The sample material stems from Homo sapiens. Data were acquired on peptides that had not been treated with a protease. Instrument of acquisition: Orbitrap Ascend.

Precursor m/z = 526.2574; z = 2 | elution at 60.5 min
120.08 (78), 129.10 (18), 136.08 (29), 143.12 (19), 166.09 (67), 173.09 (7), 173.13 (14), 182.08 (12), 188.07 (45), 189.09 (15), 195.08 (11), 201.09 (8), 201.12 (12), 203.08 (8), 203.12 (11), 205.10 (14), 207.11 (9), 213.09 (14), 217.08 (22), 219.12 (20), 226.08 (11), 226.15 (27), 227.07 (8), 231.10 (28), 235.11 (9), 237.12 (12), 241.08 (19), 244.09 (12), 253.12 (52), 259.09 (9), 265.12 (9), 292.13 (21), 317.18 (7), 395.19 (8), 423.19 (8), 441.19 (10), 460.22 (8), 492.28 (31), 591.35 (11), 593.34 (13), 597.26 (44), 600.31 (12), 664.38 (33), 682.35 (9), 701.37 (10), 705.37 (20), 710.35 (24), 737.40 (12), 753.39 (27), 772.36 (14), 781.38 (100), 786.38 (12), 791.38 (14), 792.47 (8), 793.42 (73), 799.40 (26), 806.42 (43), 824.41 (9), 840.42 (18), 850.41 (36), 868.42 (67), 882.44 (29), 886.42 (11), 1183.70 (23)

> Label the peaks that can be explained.
166.09 [y1], 253.12 [y2], 593.34 [y5], 664.38 [y6], 793.42 [y7], 259.09 [b2], 799.40 [b7], 886.42 [b8], 235.11 [y2-H2O], 241.08 [b2-H2O], 597.26 [b5-H2O], 710.35 [b6-H2O], 781.38 [b7-H2O], 868.42 [b8-H2O], 231.10 [a2], 173.09 [int EA-CO], 201.09 [int EA], 120.08 [F immonium]

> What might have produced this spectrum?
EEEARLASF (high)

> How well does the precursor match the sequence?
The calculated m/z is 526.2564, so the error is +2.0 ppm.

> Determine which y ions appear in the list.
y1, y2, y5, y6 and y7.

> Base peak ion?
Peak m/z 781.38 -> b7-H2O: the first 7 residues (EEEARLA), charge 1+ after loss of water.